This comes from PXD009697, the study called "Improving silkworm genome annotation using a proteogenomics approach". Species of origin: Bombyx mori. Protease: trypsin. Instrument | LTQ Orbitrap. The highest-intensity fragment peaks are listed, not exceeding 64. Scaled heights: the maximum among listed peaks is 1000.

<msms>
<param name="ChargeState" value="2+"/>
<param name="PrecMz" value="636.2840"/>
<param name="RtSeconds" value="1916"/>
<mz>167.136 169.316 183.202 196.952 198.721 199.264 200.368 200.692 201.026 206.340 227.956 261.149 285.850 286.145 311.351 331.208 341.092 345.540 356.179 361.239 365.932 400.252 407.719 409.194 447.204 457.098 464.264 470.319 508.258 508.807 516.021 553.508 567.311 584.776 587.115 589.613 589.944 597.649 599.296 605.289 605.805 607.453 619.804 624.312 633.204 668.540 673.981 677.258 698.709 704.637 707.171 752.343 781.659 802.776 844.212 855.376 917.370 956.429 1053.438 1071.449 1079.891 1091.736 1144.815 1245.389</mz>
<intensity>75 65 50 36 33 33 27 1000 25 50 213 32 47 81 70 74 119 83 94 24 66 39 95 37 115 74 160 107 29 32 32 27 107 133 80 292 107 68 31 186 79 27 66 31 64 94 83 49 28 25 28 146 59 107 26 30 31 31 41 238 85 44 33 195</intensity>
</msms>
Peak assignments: 409.194: y3, 508.258: y4, 855.376: y7, 956.429: y8, 1053.438: y9-H2O, 1071.449: y9
Peptide call: TVDTSEMVMMK - fairly confident
Mods: none
Theoretical neutral mass: 1270.5607 Da
Error: -5.7 ppm
Intensity explained: 7%
Cleavages seen: 5 of 10
Stretches of unproven order: T1-V2, S5-M7, M9-K11